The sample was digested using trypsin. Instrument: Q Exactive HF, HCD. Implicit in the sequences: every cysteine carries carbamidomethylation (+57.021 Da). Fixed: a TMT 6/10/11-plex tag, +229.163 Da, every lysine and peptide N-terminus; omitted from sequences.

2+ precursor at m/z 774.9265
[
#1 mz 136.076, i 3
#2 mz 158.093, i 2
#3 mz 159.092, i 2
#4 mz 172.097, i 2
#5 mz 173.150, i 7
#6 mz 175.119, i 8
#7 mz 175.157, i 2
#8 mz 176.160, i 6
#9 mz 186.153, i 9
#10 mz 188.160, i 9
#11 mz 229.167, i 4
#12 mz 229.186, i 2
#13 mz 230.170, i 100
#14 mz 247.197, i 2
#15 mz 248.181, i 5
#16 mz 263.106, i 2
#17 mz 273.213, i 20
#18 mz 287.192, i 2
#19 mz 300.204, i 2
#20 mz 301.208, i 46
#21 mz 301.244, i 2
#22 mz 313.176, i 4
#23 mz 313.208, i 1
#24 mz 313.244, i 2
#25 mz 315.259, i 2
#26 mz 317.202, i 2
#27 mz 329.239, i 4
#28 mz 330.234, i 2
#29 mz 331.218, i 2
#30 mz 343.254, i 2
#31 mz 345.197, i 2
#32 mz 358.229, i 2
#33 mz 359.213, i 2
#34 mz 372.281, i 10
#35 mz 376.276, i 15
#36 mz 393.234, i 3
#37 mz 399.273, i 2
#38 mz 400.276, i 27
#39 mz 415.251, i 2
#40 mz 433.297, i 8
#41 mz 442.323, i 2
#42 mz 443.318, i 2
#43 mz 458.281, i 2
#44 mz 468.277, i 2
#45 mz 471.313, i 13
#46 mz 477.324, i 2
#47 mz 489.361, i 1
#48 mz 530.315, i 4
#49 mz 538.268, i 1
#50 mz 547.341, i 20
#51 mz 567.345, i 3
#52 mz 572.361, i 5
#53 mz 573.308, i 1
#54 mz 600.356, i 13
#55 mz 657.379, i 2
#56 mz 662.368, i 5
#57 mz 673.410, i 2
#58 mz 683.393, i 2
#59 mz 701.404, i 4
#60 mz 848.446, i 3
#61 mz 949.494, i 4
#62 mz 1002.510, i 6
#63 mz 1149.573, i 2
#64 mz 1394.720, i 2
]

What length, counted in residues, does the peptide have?
Number of residues: 10.

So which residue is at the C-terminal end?
K = lysine.

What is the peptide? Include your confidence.
AVAETWDNGK (secure)

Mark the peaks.
imm. W (159.09), whole tag (230.17), a1 (273.21), b1 (301.21), a2 (372.28), y1 (376.28), b2 (400.28), y2 (433.30), a3 (443.32), b3 (471.31), y3-17 (530.32), y3 (547.34), a4 (572.36), b4 (600.36), y4 (662.37), a5 (673.41), b5-18 (683.39), b5 (701.40), y5 (848.45), y6 (949.49), b7 (1002.51), y8 (1149.57)

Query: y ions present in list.
y1, y2, y3, y4, y5, y6 and y8.

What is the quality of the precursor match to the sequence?
The error is +2.3 ppm, given a calculated m/z of 774.9248.

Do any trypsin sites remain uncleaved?
The peptide contains none.

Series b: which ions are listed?
b1, b2, b3, b4, b5 and b7.